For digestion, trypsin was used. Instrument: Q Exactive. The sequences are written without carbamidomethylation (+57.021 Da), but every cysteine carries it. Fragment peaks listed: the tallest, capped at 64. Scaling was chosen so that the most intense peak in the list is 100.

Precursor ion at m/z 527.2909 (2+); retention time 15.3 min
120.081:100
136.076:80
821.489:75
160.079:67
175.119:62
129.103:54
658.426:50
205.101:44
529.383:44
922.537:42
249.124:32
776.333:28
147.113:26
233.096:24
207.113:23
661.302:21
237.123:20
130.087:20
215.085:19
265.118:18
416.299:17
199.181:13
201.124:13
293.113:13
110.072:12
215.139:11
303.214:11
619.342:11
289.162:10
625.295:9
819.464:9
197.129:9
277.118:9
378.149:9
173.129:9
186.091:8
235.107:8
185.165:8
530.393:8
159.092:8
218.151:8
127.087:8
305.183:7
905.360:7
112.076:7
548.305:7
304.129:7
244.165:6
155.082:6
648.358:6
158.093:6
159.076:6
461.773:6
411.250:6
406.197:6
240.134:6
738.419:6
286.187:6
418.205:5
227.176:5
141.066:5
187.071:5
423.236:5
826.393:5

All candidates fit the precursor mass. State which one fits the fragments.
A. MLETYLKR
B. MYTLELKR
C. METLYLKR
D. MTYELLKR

D

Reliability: 0.99
Annotation: imm Y at 136.08 | y1-NH3 at 158.09 | y1 at 175.12 | int(LL-CO) at 199.18 | a2 at 205.10 | b2-H2O at 215.09 | int(LL) at 227.18 | b2 at 233.10 | int(TY-CO) at 237.12 | int(TY) at 265.12 | y2-NH3 at 286.19 | int(YE) at 293.11 | y2 at 303.21 | b3-H2O at 378.15 | int(YEL) at 406.20 | y6++ at 411.25 | y3 at 416.30 | y7++ at 461.77 | y4 at 529.38 | y5 at 658.43 | y6 at 821.49 | y7 at 922.54